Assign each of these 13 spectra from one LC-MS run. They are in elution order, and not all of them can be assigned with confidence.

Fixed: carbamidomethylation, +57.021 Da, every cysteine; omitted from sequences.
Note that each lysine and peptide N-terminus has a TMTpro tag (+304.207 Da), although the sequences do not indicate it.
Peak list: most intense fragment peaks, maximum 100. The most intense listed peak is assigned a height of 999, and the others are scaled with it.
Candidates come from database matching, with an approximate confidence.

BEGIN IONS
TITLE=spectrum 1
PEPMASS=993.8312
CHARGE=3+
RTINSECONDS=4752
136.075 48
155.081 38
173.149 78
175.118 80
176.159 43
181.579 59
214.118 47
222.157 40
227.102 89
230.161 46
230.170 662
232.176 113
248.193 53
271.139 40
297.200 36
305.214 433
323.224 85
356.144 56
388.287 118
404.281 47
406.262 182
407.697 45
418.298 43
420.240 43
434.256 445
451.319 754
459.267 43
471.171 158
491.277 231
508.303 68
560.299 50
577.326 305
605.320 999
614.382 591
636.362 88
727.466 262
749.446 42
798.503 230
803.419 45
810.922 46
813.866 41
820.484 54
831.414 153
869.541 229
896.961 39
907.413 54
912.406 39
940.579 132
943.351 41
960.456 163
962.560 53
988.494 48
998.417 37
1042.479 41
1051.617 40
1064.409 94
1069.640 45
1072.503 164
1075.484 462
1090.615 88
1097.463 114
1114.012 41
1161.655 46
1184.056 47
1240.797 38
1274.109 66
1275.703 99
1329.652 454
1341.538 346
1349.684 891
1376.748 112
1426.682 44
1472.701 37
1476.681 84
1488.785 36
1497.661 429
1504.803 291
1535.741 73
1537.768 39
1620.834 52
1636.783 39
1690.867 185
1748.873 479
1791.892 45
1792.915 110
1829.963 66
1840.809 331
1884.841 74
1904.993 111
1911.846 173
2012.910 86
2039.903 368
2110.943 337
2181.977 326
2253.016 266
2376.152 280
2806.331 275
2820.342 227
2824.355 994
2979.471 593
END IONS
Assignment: not identified

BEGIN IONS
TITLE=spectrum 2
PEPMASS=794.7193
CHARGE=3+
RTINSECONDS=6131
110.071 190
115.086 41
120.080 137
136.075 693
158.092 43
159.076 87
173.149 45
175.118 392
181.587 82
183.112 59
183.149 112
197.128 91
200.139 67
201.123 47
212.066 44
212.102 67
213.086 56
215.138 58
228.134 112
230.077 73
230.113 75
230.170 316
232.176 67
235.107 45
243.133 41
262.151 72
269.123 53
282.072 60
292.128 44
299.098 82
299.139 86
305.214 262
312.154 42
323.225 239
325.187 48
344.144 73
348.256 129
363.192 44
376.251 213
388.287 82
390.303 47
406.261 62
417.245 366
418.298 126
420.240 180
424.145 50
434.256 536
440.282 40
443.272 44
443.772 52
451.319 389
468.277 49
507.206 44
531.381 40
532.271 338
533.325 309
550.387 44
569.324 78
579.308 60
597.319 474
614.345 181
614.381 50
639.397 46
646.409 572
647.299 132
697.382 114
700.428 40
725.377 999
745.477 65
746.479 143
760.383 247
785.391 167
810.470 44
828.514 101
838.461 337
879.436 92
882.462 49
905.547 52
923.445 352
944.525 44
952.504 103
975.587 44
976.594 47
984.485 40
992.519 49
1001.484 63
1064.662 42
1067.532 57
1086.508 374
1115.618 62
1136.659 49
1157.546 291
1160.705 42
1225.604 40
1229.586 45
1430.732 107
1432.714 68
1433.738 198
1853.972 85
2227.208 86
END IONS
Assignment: EYQLNDSAAYYLN[Deamidated]DLER, 99%
PTMs: deamidation on N13 | Precursor mass error: +0.5 ppm | Matched intensity: 53%
Peak labels: 136.075 (immonium Y), 158.092 (y1-NH3), 159.076 (int SA), 175.118 (y1), 200.139 (int LN-CO), 212.102 (int SAA-H2O), 215.138 (int LE-CO), 228.134 (int LN), 230.077 (int ND), 230.113 (int SAA), 235.107 (int AY), 243.133 (int LE), 292.128 (int YQ), 305.214 (intact tag), 344.144 (int LN[Deamidated]D), 406.261 (a1), 417.245 (y3), 434.256 (b1), 507.206 (int YLN[Deamidated]D), 532.271 (y4), 569.324 (a2), 579.308 (b2-H2O), 597.319 (b2), 647.299 (y5), 697.382 (a3), 725.377 (b3), 760.383 (y6), 810.470 (a4), 838.461 (b4), 923.445 (y7), 952.504 (b5), 1067.532 (b6), 1086.508 (y8), 1157.546 (y9), 1225.604 (b8)

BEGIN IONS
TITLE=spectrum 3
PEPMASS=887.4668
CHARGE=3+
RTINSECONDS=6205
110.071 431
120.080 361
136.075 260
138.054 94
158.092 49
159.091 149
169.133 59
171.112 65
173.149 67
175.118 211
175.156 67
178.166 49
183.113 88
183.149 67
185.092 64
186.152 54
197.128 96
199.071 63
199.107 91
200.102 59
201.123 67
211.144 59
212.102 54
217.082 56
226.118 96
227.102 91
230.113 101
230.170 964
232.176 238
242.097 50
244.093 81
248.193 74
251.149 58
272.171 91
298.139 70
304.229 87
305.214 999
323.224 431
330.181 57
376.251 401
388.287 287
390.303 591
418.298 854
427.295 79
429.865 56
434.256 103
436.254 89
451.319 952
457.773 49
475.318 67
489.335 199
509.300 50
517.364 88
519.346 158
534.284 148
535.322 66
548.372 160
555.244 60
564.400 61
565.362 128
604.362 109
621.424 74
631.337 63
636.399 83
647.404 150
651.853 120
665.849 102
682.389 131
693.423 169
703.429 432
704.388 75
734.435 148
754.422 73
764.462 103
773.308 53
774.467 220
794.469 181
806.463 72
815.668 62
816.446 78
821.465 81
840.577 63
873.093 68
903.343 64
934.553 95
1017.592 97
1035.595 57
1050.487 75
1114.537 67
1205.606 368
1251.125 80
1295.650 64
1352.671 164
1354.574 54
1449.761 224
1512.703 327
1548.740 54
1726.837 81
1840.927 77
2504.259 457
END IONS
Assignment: ITQSSLTICFPEYTGANK with a sodium ion in place of a proton (+21.982 Da) (unlocalised), 90%
Peak labels: 120.080 (immonium F), 136.075 (immonium Y), 212.102 (int TGA-H2O), 230.113 (int TGA), 305.214 (intact tag), 390.303 (a1), 418.298 (b1), 451.319 (y1), 519.346 (b2), 565.362 (y2), 636.399 (y3), 647.404 (b3), 693.423 (y4), 734.435 (b4), 794.469 (y5), 821.465 (b5), 934.553 (b6), 1017.592 (b7-H2O), 1035.595 (b7), 1205.606 (y8), 1352.671 (y9), 1512.703 (y10), 1726.837 (y12)

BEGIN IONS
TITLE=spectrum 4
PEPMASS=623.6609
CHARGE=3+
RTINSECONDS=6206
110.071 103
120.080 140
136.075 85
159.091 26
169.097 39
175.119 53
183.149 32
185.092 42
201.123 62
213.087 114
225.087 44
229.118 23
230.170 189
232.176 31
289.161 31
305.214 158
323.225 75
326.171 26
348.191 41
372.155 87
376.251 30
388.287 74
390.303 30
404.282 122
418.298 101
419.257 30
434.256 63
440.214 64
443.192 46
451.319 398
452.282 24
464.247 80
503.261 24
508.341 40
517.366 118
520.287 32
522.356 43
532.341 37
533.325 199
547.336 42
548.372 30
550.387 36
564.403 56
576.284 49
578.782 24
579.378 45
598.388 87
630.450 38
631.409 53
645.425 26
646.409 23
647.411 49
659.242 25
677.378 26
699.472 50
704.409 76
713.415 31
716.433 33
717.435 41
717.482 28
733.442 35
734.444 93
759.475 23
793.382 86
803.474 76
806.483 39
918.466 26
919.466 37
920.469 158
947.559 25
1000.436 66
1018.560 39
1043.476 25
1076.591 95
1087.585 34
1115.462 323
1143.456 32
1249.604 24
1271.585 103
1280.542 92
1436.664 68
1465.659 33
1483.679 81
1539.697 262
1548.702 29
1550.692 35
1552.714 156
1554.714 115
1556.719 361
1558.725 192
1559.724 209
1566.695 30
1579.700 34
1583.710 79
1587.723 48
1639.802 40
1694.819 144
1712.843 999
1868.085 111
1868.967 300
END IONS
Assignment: NMQDLVEDFK with a sodium ion in place of a proton (+21.982 Da) (unlocalised), 40%
Peak labels: 120.080 (immonium F), 305.214 (intact tag), 419.257 (b1), 451.319 (y1), 598.388 (y2), 713.415 (y3), 793.382 (b4), 1076.591 (y6), 1271.585 (b8), 1868.967 (parent)

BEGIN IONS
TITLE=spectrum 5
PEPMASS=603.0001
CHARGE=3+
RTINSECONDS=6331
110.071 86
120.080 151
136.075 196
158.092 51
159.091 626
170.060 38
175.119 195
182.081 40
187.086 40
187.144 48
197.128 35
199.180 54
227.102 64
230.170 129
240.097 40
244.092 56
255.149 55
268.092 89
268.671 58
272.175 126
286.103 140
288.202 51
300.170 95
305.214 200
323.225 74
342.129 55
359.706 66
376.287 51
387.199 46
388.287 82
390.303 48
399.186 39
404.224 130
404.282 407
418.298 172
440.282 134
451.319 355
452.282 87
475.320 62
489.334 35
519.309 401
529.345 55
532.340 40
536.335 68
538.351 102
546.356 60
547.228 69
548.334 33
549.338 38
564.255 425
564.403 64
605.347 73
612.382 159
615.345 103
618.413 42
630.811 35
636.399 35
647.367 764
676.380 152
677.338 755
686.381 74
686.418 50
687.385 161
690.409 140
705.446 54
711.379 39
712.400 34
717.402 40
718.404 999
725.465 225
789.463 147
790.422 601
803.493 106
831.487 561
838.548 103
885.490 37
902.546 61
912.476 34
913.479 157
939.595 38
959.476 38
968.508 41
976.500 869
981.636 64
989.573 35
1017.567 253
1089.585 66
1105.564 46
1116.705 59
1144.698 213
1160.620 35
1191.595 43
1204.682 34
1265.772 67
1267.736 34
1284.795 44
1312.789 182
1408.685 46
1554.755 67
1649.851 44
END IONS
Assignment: VN[Deamidated]QAIWLLCTGAR, 99%
PTMs: deamidation on N2 | Precursor mass error: +0.1 ppm | Matched intensity: 58%
Peak labels: 158.092 (y1-NH3), 159.091 (immonium W), 175.119 (y1), 244.092 (int N[Deamidated]Q), 272.175 (int IW-CO), 300.170 (int IW), 305.214 (intact tag), 376.287 (a1), 387.199 (y4-NH3), 404.224 (y4), 404.282 (b1), 519.309 (b2), 547.228 (y5-NH3), 564.255 (y5), 647.367 (b3), 677.338 (y6), 690.409 (a4), 718.404 (b4), 790.422 (y7), 803.493 (a5), 831.487 (b5), 959.476 (y8-NH3), 976.500 (y8), 989.573 (a6), 1017.567 (b6), 1089.585 (y9), 1160.620 (y10)

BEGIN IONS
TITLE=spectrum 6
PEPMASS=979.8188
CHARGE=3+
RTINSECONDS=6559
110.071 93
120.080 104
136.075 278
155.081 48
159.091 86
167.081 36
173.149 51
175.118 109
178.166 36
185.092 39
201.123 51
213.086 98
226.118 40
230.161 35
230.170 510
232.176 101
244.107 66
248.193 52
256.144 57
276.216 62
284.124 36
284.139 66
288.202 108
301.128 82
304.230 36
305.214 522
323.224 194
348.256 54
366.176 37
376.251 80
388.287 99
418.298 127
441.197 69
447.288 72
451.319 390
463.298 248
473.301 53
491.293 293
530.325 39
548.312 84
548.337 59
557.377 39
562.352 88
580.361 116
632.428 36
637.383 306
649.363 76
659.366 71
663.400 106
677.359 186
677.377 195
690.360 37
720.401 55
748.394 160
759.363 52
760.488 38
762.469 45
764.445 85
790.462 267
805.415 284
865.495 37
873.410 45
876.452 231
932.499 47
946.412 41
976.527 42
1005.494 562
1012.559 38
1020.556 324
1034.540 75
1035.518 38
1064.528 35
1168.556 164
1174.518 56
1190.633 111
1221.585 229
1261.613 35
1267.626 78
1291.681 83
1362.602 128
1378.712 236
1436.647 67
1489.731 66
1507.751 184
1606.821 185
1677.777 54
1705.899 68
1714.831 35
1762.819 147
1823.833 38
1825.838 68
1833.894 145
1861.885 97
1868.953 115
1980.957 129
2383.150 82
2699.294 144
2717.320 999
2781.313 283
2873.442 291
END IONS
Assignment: WGEAGAEYVVESTGVFTTM[Oxidation]EK and a sodium ion in place of a proton (+21.982 Da), position not fixed by the fragments, 90%
Peak labels: 120.080 (immonium F), 136.075 (immonium Y), 159.091 (immonium W), 305.214 (intact tag), 451.319 (y1), 463.298 (a1), 491.293 (b1), 548.312 (b2), 562.352 (y2-H2O), 580.361 (y2), 649.363 (a3), 663.400 (y3-CH4SO), 677.359 (b3), 720.401 (a4), 748.394 (b4), 764.445 (y4-CH4SO), 805.415 (b5), 865.495 (y5-CH4SO), 876.452 (b6), 1005.494 (b7), 1012.559 (y6-CH4SO), 1168.556 (b8), 1267.626 (b9), 1507.751 (y11-CH4SO), 1606.821 (y12-CH4SO), 1705.899 (y13-CH4SO), 1762.819 (b14), 1833.894 (a15), 1861.885 (b15), 1868.953 (y14-CH4SO), 2383.150 (y20-CH4SO)

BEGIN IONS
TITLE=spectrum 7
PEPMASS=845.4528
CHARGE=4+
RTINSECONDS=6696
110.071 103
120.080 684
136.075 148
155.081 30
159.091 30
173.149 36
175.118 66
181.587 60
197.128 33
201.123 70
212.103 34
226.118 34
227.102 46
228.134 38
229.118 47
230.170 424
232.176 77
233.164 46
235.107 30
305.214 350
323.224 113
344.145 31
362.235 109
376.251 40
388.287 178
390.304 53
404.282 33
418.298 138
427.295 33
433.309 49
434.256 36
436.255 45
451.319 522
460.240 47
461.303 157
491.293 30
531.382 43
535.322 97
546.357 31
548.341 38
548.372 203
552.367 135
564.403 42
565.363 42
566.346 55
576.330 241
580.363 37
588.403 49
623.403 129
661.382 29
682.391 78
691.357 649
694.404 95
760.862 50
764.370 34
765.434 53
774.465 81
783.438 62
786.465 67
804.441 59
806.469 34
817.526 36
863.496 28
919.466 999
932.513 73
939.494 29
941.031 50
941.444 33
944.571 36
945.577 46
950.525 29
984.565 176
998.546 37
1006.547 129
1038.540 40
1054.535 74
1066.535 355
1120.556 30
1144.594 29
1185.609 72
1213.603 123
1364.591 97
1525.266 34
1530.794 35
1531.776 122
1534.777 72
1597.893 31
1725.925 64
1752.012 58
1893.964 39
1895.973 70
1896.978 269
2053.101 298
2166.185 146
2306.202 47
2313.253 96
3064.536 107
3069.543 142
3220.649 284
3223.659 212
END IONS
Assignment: GVDDLDFFIGDEAIEKPTYATK, carrying a sodium ion in place of a proton (+21.982 Da) at an undetermined site, 90%
Peak labels: 120.080 (immonium F), 136.075 (immonium Y), 201.123 (int DL-CO), 229.118 (int DL), 235.107 (int YA), 305.214 (intact tag), 344.145 (int DDL), 362.235 (b1), 433.309 (a2), 451.319 (y1), 461.303 (b2), 548.341 (a3), 552.367 (y2), 576.330 (b3), 623.403 (y3), 691.357 (b4), 786.465 (y4), 804.441 (b5), 919.466 (b6), 932.513 (y11-NH3²⁺), 941.031 (y11²⁺), 984.565 (y6), 998.546 (y12²⁺), 1038.540 (a7), 1066.535 (b7), 1185.609 (a8), 1213.603 (b8), 1752.012 (y10), 2053.101 (y13), 2166.185 (y14), 2313.253 (y15)

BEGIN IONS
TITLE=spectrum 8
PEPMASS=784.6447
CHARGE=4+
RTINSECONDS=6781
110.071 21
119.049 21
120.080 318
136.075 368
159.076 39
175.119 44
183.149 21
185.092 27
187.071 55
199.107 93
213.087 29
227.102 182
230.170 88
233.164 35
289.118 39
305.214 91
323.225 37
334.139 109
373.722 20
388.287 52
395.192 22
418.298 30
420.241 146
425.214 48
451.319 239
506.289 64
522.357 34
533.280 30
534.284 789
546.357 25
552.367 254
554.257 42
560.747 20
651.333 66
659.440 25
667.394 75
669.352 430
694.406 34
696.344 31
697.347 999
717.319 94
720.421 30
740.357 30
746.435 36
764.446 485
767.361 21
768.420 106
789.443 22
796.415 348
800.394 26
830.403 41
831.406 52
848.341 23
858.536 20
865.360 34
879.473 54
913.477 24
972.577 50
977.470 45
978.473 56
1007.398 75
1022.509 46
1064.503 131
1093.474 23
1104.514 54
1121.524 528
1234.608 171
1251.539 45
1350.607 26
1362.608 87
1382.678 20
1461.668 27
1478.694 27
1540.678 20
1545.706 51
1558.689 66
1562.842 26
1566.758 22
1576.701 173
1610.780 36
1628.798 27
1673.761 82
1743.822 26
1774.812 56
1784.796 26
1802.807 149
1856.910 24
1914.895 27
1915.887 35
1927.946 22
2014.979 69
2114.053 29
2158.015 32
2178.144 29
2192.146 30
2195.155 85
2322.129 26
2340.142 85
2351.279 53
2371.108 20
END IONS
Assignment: DNYVPEVSALDQEIIEVDPDTK plus a calcium ion in place of two protons (+37.947 Da), site not determined, 90%
Peak labels: 136.075 (immonium Y), 159.076 (int SA), 185.092 (int DP-CO), 199.107 (int PE-CO), 213.087 (int DP), 227.102 (int PE), 305.214 (intact tag), 373.722 (y4-H2O²⁺), 420.241 (b1), 451.319 (y1), 506.289 (a2), 534.284 (b2), 552.367 (y2), 667.394 (y3), 669.352 (a3), 697.347 (b3), 746.435 (y4-H2O), 764.446 (y4), 768.420 (a4), 796.415 (b4), 879.473 (y5), 1022.509 (b6), 1545.706 (b11), 1673.761 (b12), 1743.822 (y12), 1774.812 (a13), 1784.796 (b13-H2O), 1802.807 (b13), 1856.910 (y13), 1915.887 (b14), 1927.946 (y14), 2014.979 (y15), 2114.053 (y16), 2158.015 (b16), 2322.129 (y18-H2O), 2340.142 (y18)

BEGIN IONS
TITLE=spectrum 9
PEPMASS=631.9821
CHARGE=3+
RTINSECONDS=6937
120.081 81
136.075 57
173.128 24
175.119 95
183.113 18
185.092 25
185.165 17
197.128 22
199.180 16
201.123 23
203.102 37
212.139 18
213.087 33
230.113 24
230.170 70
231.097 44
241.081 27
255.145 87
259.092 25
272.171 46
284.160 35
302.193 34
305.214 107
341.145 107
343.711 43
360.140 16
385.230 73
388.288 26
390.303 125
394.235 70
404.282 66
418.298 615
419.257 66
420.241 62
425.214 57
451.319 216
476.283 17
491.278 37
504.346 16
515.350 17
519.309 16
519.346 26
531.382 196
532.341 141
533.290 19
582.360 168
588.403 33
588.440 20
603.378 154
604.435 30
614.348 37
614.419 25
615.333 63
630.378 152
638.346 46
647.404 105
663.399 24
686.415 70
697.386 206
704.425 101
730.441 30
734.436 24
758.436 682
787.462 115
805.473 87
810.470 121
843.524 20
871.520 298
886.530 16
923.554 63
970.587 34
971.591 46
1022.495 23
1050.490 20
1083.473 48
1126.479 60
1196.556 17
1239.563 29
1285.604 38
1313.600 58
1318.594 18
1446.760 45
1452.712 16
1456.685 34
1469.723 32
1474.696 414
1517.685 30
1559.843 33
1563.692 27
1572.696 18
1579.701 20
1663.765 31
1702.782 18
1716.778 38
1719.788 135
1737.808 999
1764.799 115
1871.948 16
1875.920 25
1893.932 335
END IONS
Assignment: no confident match

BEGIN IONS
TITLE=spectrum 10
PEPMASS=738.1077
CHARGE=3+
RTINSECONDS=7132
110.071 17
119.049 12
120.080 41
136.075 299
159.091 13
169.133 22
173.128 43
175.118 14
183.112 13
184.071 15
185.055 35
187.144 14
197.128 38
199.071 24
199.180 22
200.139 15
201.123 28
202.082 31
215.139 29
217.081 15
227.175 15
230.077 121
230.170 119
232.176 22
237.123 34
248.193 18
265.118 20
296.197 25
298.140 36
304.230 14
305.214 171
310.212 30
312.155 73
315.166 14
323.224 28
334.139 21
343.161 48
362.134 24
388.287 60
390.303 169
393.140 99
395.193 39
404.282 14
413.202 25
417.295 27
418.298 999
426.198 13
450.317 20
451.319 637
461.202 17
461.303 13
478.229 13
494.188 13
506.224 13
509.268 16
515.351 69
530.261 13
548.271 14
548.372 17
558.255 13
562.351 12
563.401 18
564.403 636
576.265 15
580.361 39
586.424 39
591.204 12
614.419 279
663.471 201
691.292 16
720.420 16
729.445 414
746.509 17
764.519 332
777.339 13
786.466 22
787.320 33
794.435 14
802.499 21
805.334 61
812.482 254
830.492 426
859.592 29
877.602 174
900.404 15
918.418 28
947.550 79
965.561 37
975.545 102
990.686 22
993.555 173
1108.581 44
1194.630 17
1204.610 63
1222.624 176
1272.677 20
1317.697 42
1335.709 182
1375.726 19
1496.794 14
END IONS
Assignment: IPVDTYN[Deamidated]NILTVLK, 90%; alternatively IPVDTYNN[Deamidated]ILTVLK, 5%
The fragments leave the site open.
PTMs: deamidation on N7 | Precursor mass error: +0.0 ppm | Matched intensity: 85%
Peak labels (best match): 136.075 (immonium Y), 169.133 (int PV-CO), 173.128 (int TV-CO), 183.112 (int TV-H2O), 187.144 (int LT-CO), 197.128 (int PV), 199.071 (int DT-H2O), 199.180 (int IL-CO), 201.123 (int TV), 202.082 (int N[Deamidated]N-CO), 215.139 (int LT), 217.081 (int DT), 227.175 (int IL), 230.077 (int N[Deamidated]N), 237.123 (int TY-CO), 265.118 (int TY), 305.214 (intact tag), 312.155 (int PVD), 343.161 (int N[Deamidated]NI), 390.303 (a1), 393.140 (int YN[Deamidated]N), 413.202 (int PVDT), 418.298 (b1), 451.319 (y1), 494.188 (int TYN[Deamidated]N), 506.224 (int YN[Deamidated]NI), 515.351 (b2), 564.403 (y2), 576.265 (int PVDTY), 586.424 (a3), 614.419 (b3), 663.471 (y3), 691.292 (int PVDTYN[Deamidated]), 729.445 (b4), 746.509 (y4-H2O), 764.519 (y4), 802.499 (a5), 812.482 (b5-H2O), 830.492 (b5), 859.592 (y5-H2O), 877.602 (y5), 965.561 (a6), 975.545 (b6-H2O), 990.686 (y6), 993.555 (b6), 1108.581 (b7), 1194.630 (a8), 1204.610 (b8-H2O), 1222.624 (b8), 1317.697 (b9-H2O), 1335.709 (b9)

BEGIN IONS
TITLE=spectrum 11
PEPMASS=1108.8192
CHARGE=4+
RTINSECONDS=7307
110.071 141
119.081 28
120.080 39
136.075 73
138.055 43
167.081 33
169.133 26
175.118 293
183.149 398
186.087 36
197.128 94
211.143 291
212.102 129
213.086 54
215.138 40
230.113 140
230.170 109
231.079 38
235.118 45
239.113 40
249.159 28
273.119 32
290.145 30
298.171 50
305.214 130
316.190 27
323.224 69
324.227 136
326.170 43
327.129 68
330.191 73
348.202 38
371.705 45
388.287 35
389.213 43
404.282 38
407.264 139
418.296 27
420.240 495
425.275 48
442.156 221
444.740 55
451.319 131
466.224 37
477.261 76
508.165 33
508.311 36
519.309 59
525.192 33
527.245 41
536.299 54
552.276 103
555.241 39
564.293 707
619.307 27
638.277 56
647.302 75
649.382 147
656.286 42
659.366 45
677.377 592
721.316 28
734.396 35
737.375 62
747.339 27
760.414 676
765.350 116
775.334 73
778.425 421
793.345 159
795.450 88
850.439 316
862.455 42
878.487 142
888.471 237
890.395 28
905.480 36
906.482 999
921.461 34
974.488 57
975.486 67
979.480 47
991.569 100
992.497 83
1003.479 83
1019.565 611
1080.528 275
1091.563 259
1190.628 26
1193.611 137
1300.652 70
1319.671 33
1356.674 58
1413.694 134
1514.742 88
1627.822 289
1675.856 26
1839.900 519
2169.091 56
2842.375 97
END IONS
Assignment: N[Deamidated]GSITQIPILTM[Oxidation]PNDDITHPIPDLTGYITEGQIYVDR, 70%; alternatively N[Deamidated]GSITQIP[Oxidation]ILTMPNDDITHPIPDLTGYITEGQIYVDR, 25%
The fragments leave the site open.
Peak labels (best match): 110.071 (immonium H), 136.075 (immonium Y), 175.118 (y1), 183.149 (int IP-CO), 186.087 (int GQ), 197.128 (int IT-H2O), 211.143 (int IP), 212.102 (int PN), 213.086 (int PD), 215.138 (int IT), 230.113 (int TQ), 235.118 (int HP), 239.113 (int TH), 273.119 (y2-NH3), 290.145 (y2), 305.214 (intact tag), 324.227 (int IPI), 326.170 (int IPD), 327.129 (int PND), 348.202 (int HPI), 389.213 (y3), 420.240 (b1), 425.275 (int PILT), 442.156 (int PNDD), 477.261 (b2), 536.299 (a3), 552.276 (y4), 555.241 (int PNDDI), 564.293 (b3), 647.302 (int PDLTGY), 649.382 (a4), 656.286 (int PNDDIT), 659.366 (b4-H2O), 677.377 (b4), 760.414 (b5-H2O), 778.425 (b5), 850.439 (y7), 878.487 (a6), 888.471 (b6-H2O), 906.482 (b6), 979.480 (y8), 991.569 (a7), 1019.565 (b7), 1080.528 (y9), 1193.611 (y10), 1356.674 (y11), 1413.694 (y12), 1514.742 (y13), 1627.822 (y14), 1839.900 (y16), 2169.091 (y19-H2O), 2842.375 (y25)

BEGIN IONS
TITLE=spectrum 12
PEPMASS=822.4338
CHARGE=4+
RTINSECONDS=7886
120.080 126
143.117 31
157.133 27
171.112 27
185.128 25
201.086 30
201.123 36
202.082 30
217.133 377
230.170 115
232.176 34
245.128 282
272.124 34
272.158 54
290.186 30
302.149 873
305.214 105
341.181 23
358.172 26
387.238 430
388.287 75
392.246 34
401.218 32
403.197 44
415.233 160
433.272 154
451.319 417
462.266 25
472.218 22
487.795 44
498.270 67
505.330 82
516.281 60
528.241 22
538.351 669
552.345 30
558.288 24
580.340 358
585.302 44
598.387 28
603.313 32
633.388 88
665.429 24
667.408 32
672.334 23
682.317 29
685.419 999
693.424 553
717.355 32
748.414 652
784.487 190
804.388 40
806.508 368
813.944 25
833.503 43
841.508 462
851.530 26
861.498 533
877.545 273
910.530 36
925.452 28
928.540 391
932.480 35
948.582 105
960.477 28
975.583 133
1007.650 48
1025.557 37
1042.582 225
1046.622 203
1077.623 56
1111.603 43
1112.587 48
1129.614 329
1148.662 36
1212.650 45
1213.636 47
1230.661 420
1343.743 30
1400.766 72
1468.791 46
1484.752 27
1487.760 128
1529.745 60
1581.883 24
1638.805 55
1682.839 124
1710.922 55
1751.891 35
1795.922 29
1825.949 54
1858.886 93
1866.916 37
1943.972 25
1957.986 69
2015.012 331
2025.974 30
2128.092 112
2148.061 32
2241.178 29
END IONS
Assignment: QFLLAAEAIDDIPFGITSNSGVFSK with a calcium ion in place of two protons (+37.947 Da); the site is not settled, 90%
Peak labels: 120.080 (immonium F), 143.117 (int GI-CO), 157.133 (int LA-CO), 171.112 (int GI), 185.128 (int LA), 201.086 (int AE), 202.082 (int SN), 217.133 (int PF-CO), 245.128 (int PF), 272.124 (int AAE), 272.158 (int GIT), 302.149 (int PFG), 305.214 (intact tag), 358.172 (int NSGV), 415.233 (int IPFG), 433.272 (b1), 451.319 (y1), 516.281 (int PFGIT), 538.351 (y2), 552.345 (a2), 580.340 (b2), 603.313 (int PFGITS), 665.429 (a3), 667.408 (y3-H2O), 685.419 (y3), 693.424 (b3), 784.487 (y4), 806.508 (b4), 813.944 (y13-H2O²⁺), 841.508 (y5), 877.545 (b5), 910.530 (y6-H2O), 928.540 (y6), 948.582 (b6), 1025.557 (y7-NH3), 1042.582 (y7), 1077.623 (b7), 1111.603 (y8-H2O), 1112.587 (y8-NH3), 1129.614 (y8), 1148.662 (b8), 1212.650 (y9-H2O), 1213.636 (y9-NH3), 1230.661 (y9), 1343.743 (y10), 1400.766 (y11), 1529.745 (b11), 1943.972 (b15), 2025.974 (y16)

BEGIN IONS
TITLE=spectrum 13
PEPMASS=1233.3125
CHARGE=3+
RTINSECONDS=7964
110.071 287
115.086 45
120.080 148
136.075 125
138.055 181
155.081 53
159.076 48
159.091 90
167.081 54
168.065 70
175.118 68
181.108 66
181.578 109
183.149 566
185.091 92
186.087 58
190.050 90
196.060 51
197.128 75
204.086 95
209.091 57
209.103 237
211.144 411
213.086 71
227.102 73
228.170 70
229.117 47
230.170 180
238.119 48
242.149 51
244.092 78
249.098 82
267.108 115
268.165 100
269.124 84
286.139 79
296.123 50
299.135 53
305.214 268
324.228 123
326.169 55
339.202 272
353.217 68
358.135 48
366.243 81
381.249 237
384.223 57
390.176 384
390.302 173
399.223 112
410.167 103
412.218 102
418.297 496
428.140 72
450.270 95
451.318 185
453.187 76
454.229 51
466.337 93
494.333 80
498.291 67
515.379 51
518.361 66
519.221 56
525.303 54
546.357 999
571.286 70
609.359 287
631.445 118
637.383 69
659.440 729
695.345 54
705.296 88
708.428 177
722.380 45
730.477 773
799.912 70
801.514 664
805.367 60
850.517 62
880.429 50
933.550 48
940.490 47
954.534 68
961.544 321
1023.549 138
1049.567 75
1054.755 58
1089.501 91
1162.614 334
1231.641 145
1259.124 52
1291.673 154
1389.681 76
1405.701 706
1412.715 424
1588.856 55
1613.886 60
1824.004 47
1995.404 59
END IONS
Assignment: LQIAACSNQDPLQGTTGLIPLLGIDVWEHAY, 90%
PTMs: only the fixed ones | Precursor mass error: +0.3 ppm | Matched intensity: 71% | Specificity: one end was not made by the enzyme
Peak labels: 110.071 (immonium H), 136.075 (immonium Y), 159.076 (int GT), 159.091 (immonium W), 181.108 (int HA-CO), 183.149 (int PL-CO), 185.091 (int DP-CO), 186.087 (int QG), 209.103 (int HA), 211.144 (int PL), 213.086 (int DP), 229.117 (int ID), 242.149 (int QI), 244.092 (int QD), 249.098 (int EH-H2O), 267.108 (int EH), 286.139 (int GID), 305.214 (intact tag), 324.228 (int LIP), 326.169 (int DPL), 339.202 (int PLQ), 358.135 (int NQD), 381.249 (int GLIP), 384.223 (int QIAA), 390.176 (y3), 390.302 (a1), 399.223 (int LGID), 418.297 (b1), 453.187 (int WEH), 454.229 (int QDPL), 494.333 (int PLLGI), 518.361 (a2), 519.221 (y4), 546.357 (b2), 609.359 (int PLLGID), 631.445 (a3), 659.440 (b3), 705.296 (y5), 730.477 (b4), 801.514 (b5), 933.550 (a6), 961.544 (b6), 1089.501 (y9), 1162.614 (b8), 1405.701 (b10), 1412.715 (y12)

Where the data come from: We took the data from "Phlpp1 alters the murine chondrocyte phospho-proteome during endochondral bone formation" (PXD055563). The sample derives from Mus musculus. Experimental condition: material: chondrocytes; extract: total protein (unenriched); fraction: 01. The proteins were cleaved with trypsin. The measurements were made on Orbitrap Fusion Lumos.